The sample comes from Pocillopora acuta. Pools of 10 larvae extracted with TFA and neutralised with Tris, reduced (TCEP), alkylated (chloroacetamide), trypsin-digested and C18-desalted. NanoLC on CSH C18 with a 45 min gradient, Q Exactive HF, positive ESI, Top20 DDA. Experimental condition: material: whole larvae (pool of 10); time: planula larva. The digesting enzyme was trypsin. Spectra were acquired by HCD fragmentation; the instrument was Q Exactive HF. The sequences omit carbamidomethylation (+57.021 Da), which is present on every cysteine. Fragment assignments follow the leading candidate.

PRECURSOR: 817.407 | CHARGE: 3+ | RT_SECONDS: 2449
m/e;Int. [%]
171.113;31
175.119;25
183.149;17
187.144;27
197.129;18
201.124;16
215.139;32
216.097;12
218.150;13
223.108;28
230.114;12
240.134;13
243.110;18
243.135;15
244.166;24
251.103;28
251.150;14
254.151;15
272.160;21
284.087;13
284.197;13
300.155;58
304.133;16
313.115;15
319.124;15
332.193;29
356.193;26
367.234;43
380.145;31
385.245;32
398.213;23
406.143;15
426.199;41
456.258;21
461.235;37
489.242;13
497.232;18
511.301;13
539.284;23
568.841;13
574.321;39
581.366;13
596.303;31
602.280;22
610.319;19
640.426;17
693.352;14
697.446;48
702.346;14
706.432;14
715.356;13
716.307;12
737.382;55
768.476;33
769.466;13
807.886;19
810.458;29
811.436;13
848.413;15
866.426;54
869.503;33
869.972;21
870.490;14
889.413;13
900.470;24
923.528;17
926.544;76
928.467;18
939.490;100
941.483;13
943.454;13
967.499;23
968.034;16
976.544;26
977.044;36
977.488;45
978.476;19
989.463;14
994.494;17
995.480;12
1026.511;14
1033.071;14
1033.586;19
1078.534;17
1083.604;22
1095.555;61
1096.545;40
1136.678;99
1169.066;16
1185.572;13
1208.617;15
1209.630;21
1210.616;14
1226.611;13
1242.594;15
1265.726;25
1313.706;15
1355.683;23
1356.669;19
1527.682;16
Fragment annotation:
y2	218.150
y3	332.193
y4	461.235
y5	574.321
y6	737.382
y7	866.426
y8	994.494
y13	1527.682
y15++	889.413
y20++	1169.066
b2	171.113
b3	300.155
b7	810.458
b8	923.528
b12	1355.683
y2-NH3	201.124
y7-H2O	848.413
a3	272.160
internal-IFIH	511.301
Peptide call: IGEIFIHLSSEETQEYLENAK
Conf.: very high, 99%
Modifications: none | Backbone bonds with an ion: 14 of 20 | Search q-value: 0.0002 | Protein match: Prefoldin subunit 4 (PMEA_00000960, A0AAU9VLQ5) | Location: 90-110 | Residues whose order the peaks leave open: I4-I6, S9-E12, A20-K21